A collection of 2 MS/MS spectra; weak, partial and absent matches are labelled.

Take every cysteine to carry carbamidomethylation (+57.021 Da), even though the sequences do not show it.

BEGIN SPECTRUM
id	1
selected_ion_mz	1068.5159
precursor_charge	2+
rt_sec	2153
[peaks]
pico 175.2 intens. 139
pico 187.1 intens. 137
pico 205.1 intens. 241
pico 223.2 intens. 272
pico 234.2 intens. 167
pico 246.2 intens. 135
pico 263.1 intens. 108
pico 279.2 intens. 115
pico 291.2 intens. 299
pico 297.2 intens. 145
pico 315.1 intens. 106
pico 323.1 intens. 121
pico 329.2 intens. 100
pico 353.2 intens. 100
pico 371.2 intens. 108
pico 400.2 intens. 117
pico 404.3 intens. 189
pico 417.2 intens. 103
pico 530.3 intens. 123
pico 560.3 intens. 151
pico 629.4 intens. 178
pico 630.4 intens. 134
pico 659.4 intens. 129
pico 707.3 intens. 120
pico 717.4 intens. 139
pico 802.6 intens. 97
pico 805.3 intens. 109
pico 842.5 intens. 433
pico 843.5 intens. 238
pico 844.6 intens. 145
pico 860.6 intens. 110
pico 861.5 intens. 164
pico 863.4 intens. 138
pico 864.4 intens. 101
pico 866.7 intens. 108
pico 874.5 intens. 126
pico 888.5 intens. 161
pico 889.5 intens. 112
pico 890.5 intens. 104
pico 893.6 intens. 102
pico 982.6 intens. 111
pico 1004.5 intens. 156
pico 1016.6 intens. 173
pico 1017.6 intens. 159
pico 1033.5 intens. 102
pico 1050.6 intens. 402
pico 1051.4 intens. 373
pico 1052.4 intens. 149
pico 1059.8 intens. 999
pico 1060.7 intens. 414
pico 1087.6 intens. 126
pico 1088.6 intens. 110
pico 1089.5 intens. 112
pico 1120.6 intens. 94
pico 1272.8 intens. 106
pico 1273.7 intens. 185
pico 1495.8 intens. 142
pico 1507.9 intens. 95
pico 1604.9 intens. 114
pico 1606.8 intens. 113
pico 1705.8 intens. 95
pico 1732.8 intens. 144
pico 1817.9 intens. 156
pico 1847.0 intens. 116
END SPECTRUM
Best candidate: MREIVCVQAGQ[Deamidated]CGNQIGSK
Match probability: 0.55
Close rivals: MREIVCVQAGQCGN[Deamidated]QIGSK, probability 0.20; MREIVCVQAGQCGNQ[Deamidated]IGSK, probability 0.10; MREIVCVQ[Deamidated]AGQCGNQIGSK, probability 0.05
These differ only in where the modification sits.
Identified fragments for the first candidate: y2 = 234.2, y3 = 291.2, y4 = 404.3, y8 = 863.4, y11 = 1120.6, y15 = 1606.8, b3 = 417.2, b4 = 530.3, b5 = 629.4, b7 = 888.5, b8 = 1016.6, b9 = 1087.6, b11 = 1273.7, b12++ = 717.4, b14 = 1604.9, b15 = 1732.8, b3-NH3 = 400.2, a16 = 1817.9, y16++ or a7 = 860.6, precursor-H2O++ = 1059.8, b7 iso1 = 889.5, b9 iso1 = 1088.6

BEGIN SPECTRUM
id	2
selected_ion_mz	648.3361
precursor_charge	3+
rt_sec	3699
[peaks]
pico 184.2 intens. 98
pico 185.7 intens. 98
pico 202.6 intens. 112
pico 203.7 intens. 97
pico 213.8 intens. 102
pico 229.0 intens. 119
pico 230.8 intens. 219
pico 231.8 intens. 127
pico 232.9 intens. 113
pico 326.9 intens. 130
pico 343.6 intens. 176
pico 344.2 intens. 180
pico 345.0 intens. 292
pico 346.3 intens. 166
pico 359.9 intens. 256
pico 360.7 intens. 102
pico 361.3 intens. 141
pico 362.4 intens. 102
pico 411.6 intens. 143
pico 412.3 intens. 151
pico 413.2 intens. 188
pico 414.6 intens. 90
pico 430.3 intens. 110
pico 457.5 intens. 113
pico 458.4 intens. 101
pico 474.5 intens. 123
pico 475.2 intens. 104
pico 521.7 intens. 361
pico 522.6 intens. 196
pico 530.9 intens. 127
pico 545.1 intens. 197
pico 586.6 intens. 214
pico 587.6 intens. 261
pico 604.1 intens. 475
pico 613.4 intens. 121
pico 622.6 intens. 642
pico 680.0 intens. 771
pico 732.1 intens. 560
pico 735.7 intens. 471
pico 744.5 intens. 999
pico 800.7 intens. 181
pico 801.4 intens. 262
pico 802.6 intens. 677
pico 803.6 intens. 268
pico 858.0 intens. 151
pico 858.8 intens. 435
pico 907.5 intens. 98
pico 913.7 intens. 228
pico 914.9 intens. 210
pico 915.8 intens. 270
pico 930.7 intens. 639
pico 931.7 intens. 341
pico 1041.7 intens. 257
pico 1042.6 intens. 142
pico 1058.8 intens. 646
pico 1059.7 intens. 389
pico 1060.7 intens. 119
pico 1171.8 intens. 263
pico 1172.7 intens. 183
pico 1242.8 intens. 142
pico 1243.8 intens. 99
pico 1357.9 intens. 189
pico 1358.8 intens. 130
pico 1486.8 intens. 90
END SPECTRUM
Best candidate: LNDLEDALQQ[Deamidated]AKEDLAR
Match probability: 0.35
Close rivals: LNDLEDALQ[Deamidated]QAKEDLAR, probability 0.30
These differ only in where the modification sits.
Identified fragments for the first candidate: y4 = 474.5, y7 = 802.6, y11++ = 622.6, y12++ = 680.0, y13++ = 744.5, y14++ = 801.4, y15++ = 858.8, y16++ = 915.8, b13++ = 735.7, y8-H2O++ or y4-NH3 = 457.5, y7 iso1 = 803.6

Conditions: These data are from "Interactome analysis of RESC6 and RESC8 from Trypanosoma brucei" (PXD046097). Origin (species): Trypanosoma brucei. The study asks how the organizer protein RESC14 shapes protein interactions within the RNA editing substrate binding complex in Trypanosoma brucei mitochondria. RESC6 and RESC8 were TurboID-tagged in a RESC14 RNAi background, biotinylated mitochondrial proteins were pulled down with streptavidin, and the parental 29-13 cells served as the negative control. Sample details: strain: procyclic form 29-13; material: mitochondrial extract; extract: streptavidin pulldown of biotinylated proteins; genotype: RESC8-TurboID, RESC14 RNAi. The proteins underwent trypsin digestion. The instrument was Orbitrap Fusion Lumos, and the fragmentation method was HCD. Fragments were measured at unit resolution, so match them within 0.5 m/z.